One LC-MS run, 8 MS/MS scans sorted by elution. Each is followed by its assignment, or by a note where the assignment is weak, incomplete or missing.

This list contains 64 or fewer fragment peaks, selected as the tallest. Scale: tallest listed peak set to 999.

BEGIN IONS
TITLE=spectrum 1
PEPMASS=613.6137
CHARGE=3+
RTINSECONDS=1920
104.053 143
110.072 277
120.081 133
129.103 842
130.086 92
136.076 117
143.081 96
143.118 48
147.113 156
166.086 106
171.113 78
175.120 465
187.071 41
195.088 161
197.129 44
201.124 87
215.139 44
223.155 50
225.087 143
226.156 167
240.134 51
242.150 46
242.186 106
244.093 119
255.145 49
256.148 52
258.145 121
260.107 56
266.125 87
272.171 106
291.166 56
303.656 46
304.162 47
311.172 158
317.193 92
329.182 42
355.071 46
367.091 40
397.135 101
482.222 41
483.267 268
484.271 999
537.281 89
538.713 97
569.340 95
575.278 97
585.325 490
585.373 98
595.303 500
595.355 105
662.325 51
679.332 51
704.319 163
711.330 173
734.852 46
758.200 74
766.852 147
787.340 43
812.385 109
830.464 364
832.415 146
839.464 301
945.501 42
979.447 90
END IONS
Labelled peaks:
* 175.120 = y1 +R
* 317.193 = y3 +AA
* 575.278 = y5 +EE
* 704.319 = y6 +E
* 832.415 = y7 +K
* 945.501 = y8 +L
* 711.330 = y12 2+
* 679.332 = y12-CH4SO 2+
* 766.852 = y13-NH3 2+
* 104.053 = imm M
Likeliest peptide: ASMQAEM(ox)ELKEEEAAR 0.85
Chemical formula: C73H123N21O30S2; Theoretical neutral mass: 1837.8186 Da

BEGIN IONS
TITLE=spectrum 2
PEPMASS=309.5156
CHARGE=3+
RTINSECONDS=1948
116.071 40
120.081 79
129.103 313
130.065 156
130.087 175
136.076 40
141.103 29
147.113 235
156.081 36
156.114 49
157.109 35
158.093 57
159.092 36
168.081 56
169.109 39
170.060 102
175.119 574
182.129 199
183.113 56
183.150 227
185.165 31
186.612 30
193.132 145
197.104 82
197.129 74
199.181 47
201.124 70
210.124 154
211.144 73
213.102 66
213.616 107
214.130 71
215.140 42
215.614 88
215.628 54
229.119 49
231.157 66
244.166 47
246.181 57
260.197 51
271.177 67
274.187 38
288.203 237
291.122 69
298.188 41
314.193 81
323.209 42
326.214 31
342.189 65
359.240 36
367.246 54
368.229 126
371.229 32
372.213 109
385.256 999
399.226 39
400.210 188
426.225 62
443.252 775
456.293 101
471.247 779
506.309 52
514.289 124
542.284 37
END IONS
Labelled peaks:
* 175.119 = y1 +R
* 288.203 = y2 +I
* 385.256 = y3 +P
* 193.132 = y3 2+
* 456.293 = y4 +A
* 214.130 = b2 +RG
* 400.210 = b3 +W
* 471.247 = b4 +A
* 542.284 = b5 +A
* 157.109 = y1-H2O
* 158.093 = y1-NH3
* 271.177 = y2-NH3
* 367.246 = y3-H2O
* 368.229 = y3-NH3
* 197.104 = b2-NH3
* 372.213 = a3
* 443.252 = a4
* 514.289 = a5
* 183.150 = int(PI-CO)
* 211.144 = int(PI)
* 159.092 = imm W
Likeliest peptide: RGWAAPIR 0.99
Chemical formula: C42H67N15O9; Theoretical neutral mass: 925.5246 Da

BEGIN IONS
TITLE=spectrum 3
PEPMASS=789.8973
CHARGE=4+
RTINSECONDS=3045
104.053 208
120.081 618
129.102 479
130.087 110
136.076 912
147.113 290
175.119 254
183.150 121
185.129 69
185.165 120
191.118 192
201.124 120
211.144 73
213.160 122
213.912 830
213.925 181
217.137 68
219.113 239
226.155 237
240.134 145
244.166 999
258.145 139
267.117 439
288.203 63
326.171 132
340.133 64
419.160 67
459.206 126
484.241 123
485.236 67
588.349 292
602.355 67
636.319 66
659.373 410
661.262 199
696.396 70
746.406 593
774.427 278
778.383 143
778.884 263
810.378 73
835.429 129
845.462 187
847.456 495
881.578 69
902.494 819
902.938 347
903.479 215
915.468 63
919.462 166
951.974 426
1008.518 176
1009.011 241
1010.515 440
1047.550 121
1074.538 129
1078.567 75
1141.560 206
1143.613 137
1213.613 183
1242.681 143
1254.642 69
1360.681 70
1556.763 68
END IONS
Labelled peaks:
* 147.113 = y1 +K
* 244.166 = y2 +P
* 602.355 = y6
* 659.373 = y7 +G
* 746.406 = y8 +S
* 847.456 = y9 +T
* 1010.515 = y10 +Y
* 1141.560 = y11 +M
* 1254.642 = y12 +I
* 419.160 = b4
* 661.262 = b6 +NQ
* 810.378 = b15 2+
* 951.974 = b18 2+ +IAV
* 1008.518 = b19 2+ +I
* 129.102 = y1-H2O
* 130.087 = y1-NH3
* 226.155 = y2-H2O
* 484.241 = int(PSDIA)
* 104.053 = imm M
* 136.076 = imm Y
* 1009.011 = b19 2+ isotope
Likeliest peptide: ASMENQPHSKPLPSDIAVIMYTSGSTGLPK 0.90
Chemical formula: C137H222N36O45S2; Theoretical neutral mass: 3155.5631 Da

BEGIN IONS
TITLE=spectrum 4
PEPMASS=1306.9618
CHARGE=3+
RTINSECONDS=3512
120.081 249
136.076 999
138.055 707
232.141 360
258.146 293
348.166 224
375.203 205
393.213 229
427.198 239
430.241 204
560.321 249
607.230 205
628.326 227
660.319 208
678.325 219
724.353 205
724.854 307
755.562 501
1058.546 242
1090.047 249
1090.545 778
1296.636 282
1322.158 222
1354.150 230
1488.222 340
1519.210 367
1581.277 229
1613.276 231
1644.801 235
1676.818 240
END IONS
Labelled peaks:
* 232.141 = y2 +GR
* 660.319 = y11 2+
* 724.353 = y13 2+ +GA
* 1090.047 = y20 2+
* 1296.636 = y24 2+
* 1354.150 = y25 2+ +D
* 1519.210 = y28 2+ +C(cam)AV
* 258.146 = b3 +LGS
* 628.326 = y5-H2O
* 1322.158 = y25-CH4SO 2+
* 678.325 = b7-H2O
* 120.081 = imm F
* 136.076 = imm Y
* 724.854 = y13 2+ isotope
Likeliest peptide: LGSYFGASVC(cam)AVDLNADGFSDLLVGAPM(ox)QSTIREEGR 0.60

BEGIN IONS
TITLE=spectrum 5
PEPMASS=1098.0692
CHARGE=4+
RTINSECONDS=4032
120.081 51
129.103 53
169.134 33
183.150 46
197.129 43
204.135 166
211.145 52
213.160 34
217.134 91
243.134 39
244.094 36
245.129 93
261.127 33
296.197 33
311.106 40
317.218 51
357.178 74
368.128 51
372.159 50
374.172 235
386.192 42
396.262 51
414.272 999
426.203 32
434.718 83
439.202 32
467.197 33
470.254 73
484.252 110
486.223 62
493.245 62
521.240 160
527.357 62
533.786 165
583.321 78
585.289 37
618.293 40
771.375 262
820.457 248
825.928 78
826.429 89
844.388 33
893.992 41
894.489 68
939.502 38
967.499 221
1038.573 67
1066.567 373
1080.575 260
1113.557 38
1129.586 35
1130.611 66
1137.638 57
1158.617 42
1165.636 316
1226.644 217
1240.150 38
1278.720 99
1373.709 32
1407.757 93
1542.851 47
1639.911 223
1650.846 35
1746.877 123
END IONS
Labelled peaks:
* 204.135 = y2 +GK
* 317.218 = y3 +I
* 414.272 = y4 +P
* 527.357 = y5 +I
* 1542.851 = y14
* 1639.911 = y15 +P
* 820.457 = y15 2+
* 893.992 = y16 2+ +F
* 1080.575 = y19 2+ +PFE
* 1158.617 = y21 2+ +GV
* 1240.150 = y22 2+ +Y
* 771.375 = b7
* 386.192 = b7 2+
* 434.718 = b8 2+ +P
* 967.499 = b9 +V
* 484.252 = b9 2+
* 1066.567 = b10 +V
* 533.786 = b10 2+
* 1165.636 = b11 +V
* 583.321 = b11 2+
* 1278.720 = b12 +L
* 1407.757 = b13 +E
* 1650.846 = b15 +NE
* 825.928 = b15 2+
* 129.103 = y1-H2O
* 396.262 = y4-H2O
* 426.203 = b8-NH3 2+
* 939.502 = a9
* 1038.573 = a10
* 1137.638 = a11
* 169.134 = int(PV-CO)
* 183.150 = int(IP-CO)
* 197.129 = int(PV)
* 211.145 = int(IP)
* 213.160 = int(VL)
* 217.134 = int(PF-CO)
* 243.134 = int(LE)
* 244.094 = int(EN)
* 245.129 = int(PF)
* 261.127 = int(LM(ox))
* 296.197 = int(PVV)
* 311.106 = int(M(ox)Y)
* 357.178 = int(LEN)
* 368.128 = int(M(ox)YG)
* 374.172 = int(PFE)
* 467.197 = int(M(ox)YGV)
* 486.223 = int(LENE)
* 521.240 = int(PFEF)
* 618.293 = int(PFEFP)
* 120.081 = imm F
* 826.429 = b15 2+ isotope
* 894.489 = y16 2+ isotope
Likeliest peptide: SAIRDNNPVVVLENELM(ox)YGVPFEFPPEAQSKDFLIPIGK 0.90
Chemical formula: C201H310N48O60S; Theoretical neutral mass: 4388.2403 Da

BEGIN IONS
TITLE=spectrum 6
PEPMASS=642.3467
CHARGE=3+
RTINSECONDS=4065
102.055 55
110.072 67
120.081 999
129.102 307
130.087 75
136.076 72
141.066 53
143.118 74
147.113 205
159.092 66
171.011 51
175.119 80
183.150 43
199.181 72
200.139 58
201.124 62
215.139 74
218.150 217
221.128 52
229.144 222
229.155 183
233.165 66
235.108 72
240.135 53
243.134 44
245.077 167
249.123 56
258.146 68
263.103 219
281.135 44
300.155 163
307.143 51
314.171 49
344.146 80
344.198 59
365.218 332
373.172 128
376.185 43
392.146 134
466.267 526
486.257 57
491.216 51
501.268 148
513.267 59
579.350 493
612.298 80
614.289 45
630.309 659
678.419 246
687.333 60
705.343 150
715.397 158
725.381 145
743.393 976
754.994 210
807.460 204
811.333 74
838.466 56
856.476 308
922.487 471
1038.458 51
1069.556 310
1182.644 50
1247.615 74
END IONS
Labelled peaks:
* 147.113 = y1 +K
* 218.150 = y2 +A
* 365.218 = y3 +F
* 466.267 = y4 +T
* 579.350 = y5 +L
* 678.419 = y6 +V
* 807.460 = y7 +E
* 922.487 = y8 +D
* 1069.556 = y9 +F
* 1182.644 = y10 +L
* 258.146 = b2 +KE
* 501.268 = b5 +TAA
* 630.309 = b6 +E
* 743.393 = b7 +I
* 856.476 = b8 +L
* 1247.615 = b11 +FDE
* 129.102 = y1-H2O
* 130.087 = y1-NH3
* 200.139 = y2-H2O
* 201.124 = y2-NH3
* 240.135 = b2-H2O
* 612.298 = b6-H2O
* 307.143 = b6-NH3 2+
* 725.381 = b7-H2O
* 838.466 = b8-H2O
* 715.397 = a7
* 215.139 = int(LT)
* 221.128 = int(TF-CO)
* 235.108 = int(FD-CO)
* 243.134 = int(EI)
* 245.077 = int(DE)
* 249.123 = int(TF)
* 263.103 = int(FD)
* 314.171 = int(AEI)
* 344.146 = int(DEV)
* 373.172 = int(ETAA)
* 376.185 = int(LFD)
* 392.146 = int(FDE)
* 491.216 = int(FDEV)
* 102.055 = imm E
* 120.081 = imm F
Likeliest peptide: KETAAEILFDEVLTFAK 0.99
Chemical formula: C89H141N19O28; Theoretical neutral mass: 1924.0193 Da

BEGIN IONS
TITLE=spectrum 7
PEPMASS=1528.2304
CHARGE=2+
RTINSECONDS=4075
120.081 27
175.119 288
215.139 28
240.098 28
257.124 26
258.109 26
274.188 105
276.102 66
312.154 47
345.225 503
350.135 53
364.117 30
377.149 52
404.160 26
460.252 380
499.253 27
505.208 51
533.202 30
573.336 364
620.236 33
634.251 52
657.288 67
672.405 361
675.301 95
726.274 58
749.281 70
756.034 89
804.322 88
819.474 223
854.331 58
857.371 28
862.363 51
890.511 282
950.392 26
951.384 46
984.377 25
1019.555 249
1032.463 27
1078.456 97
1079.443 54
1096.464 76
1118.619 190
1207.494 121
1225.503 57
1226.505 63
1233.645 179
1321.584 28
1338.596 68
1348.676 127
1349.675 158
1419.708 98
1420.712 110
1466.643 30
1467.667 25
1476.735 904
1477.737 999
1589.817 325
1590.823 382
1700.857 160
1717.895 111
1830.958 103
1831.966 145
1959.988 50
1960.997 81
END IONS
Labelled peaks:
* 175.119 = y1 +R
* 274.188 = y2 +V
* 345.225 = y3 +A
* 460.252 = y4 +D
* 573.336 = y5 +I
* 672.405 = y6 +V
* 819.474 = y7 +F
* 890.511 = y8 +A
* 1019.555 = y9 +E
* 1118.619 = y10 +V
* 1233.645 = y11 +D
* 1348.676 = y12 +D
* 1419.708 = y13 +A
* 1476.735 = y14 +G
* 1589.817 = y15 +I
* 1830.958 = y17 +LQ
* 1096.464 = b9
* 1225.503 = b10 +E
* 1338.596 = b11 +L
* 1466.643 = b12 +Q
* 1700.857 = y16-NH3
* 312.154 = b3-H2O
* 675.301 = b6-H2O
* 950.392 = b8-H2O
* 951.384 = b8-NH3
* 1032.463 = b9-CH4SO
* 1078.456 = b9-H2O
* 1079.443 = b9-NH3
* 1207.494 = b10-H2O
* 215.139 = a2
* 240.098 = int(QE-H2O)
* 257.124 = int(QQ)
* 258.109 = int(QE)
* 276.102 = int(M(ox)Q)
* 350.135 = int(SFD)
* 364.117 = int(DTM(ox))
* 377.149 = int(TM(ox)Q)
* 404.160 = int(M(ox)QQ)
* 499.253 = int(QQEL)
* 505.208 = int(TM(ox)QQ)
* 533.202 = int(M(ox)QQE)
* 120.081 = imm F
* 1226.505 = b10 isotope
* 1349.675 = y12 isotope
* 1420.712 = y13 isotope
* 1477.737 = y14 isotope
* 1590.823 = y15 isotope
* 1831.966 = y17 isotope
Likeliest peptide: EISFDTM(ox)QQELQIGADDVEAFVIDAVR 0.99
Chemical formula: C132H207N33O48S; Theoretical neutral mass: 3054.4492 Da

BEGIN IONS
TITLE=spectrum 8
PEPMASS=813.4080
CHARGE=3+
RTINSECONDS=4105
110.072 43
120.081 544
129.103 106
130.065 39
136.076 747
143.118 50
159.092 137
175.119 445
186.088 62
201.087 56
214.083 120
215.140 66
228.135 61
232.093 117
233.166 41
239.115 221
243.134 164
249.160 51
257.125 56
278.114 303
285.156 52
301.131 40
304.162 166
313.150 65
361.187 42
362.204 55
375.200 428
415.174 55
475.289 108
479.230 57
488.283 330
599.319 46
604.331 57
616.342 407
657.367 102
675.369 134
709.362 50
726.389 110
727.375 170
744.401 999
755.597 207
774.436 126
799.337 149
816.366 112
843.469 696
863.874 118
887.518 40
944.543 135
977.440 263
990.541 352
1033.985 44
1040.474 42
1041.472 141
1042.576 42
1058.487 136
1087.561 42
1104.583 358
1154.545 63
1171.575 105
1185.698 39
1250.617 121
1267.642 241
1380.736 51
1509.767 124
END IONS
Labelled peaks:
* 175.119 = y1 +R
* 304.162 = y2 +E
* 375.200 = y3 +A
* 488.283 = y4 +L
* 616.342 = y5 +Q
* 744.401 = y6 +Q
* 843.469 = y7 +V
* 990.541 = y8 +F
* 1104.583 = y9 +N
* 1267.642 = y10 +Y
* 1380.736 = y11 +I
* 1509.767 = y12 +E
* 232.093 = b3 +SGS
* 816.366 = b8
* 1058.487 = b10 +IE
* 1171.575 = b11 +I
* 599.319 = y5-NH3
* 726.389 = y6-H2O
* 727.375 = y6-NH3
* 1087.561 = y9-NH3
* 1250.617 = y10-NH3
* 214.083 = b3-H2O
* 313.150 = b4-H2O
* 799.337 = b8-NH3
* 1040.474 = b10-H2O
* 1041.472 = b10-NH3
* 1154.545 = b11-NH3
* 186.088 = int(AN)
* 201.087 = int(AE)
* 215.140 = int(IE-CO)
* 228.135 = int(VQ)
* 243.134 = int(IE)
* 257.125 = int(QQ)
* 278.114 = int(YN)
* 285.156 = int(VAN)
* 301.131 = int(NW)
* 361.187 = int(NFV)
* 415.174 = int(NNW)
* 120.081 = imm F
* 136.076 = imm Y
* 159.092 = imm W
Likeliest peptide: SGSVANNWIEIYNFVQQLAER 0.99
Chemical formula: C109H164N30O34; Theoretical neutral mass: 2437.2026 Da

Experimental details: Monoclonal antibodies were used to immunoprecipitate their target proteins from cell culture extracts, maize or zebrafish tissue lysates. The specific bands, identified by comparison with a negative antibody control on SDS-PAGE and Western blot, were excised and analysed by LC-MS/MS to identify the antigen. Experimental condition: material: SDS-PAGE gel band of immunoprecipitate; treatment: immunoprecipitation with monoclonal antibody; extract: antibody pull-down, in-gel digest. Cleaved with trypsin. Fragmentation: HCD.